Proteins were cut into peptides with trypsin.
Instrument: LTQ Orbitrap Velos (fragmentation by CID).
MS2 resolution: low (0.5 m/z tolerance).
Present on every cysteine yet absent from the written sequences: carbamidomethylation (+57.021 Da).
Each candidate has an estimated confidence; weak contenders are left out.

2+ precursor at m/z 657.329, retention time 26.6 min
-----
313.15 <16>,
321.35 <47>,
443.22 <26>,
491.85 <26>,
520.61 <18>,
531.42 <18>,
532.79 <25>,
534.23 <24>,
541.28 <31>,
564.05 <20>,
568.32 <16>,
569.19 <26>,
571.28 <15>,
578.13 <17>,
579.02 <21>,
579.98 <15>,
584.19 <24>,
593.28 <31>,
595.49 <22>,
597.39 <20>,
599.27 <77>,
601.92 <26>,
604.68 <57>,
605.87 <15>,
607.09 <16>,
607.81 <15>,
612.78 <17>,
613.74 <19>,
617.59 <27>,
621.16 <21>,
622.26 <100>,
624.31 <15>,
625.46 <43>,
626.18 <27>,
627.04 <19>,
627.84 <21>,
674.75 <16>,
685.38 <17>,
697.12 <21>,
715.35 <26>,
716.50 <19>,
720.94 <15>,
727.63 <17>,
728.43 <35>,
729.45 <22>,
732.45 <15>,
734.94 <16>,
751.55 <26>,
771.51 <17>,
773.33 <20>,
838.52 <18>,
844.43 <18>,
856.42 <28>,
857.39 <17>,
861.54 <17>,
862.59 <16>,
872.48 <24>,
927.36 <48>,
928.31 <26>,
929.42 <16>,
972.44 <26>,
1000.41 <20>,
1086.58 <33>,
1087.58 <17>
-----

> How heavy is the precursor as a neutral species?
1312.643 Da, obtained as 2 × (m/z − 1.00728).

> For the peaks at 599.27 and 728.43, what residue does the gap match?
Spacing 129.16 -> glutamate (E), residue mass 129.04.

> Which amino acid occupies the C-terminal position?
R, arginine.

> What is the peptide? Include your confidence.
SGELAQEYDK(+8)R(+10)
Conf.: near certain

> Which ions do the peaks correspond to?
y4 = 599.27 | y7 = 927.36 | y2 = 321.35 | y5 = 728.43 | y6 = 856.42 | b7 = 715.35 | y7 13C = 928.31 | b6-NH3 = 569.19 | y5 13C = 729.45 | y6 13C = 857.39 | b6-H2O = 568.32

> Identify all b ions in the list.
b7.